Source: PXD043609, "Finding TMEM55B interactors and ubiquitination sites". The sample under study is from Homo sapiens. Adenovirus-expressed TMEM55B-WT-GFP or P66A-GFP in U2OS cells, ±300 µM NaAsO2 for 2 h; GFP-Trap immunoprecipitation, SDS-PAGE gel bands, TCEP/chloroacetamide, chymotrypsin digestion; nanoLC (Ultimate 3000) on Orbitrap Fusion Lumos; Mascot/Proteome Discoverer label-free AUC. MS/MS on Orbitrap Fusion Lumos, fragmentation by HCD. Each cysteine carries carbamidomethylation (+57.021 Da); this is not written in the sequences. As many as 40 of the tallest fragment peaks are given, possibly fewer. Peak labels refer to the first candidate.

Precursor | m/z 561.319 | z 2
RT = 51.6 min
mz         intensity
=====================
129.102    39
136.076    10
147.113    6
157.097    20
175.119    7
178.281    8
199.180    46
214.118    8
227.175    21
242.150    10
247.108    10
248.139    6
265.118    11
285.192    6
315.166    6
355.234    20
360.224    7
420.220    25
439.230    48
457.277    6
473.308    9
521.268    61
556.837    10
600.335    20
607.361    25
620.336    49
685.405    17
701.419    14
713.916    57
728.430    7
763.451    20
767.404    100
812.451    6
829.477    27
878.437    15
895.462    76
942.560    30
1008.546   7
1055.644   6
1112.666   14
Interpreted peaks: 175.119 is y1, 420.220 is y4, 521.268 is y5, 620.336 is y6, 767.404 is y7, 895.462 is y8, 1008.546 is y9, 227.175 is b2, 355.234 is b3, 878.437 is y8-NH3, 439.230 is y8-H2O 2+, 199.180 is a2, 242.150 is int(LQ)
Match: LLQFVTGTSR, low, 45%; or LLQFVTGSTR, low, 45%
Another sequence also explains some of the peaks.
Precursor neutral mass: 1120.623 Da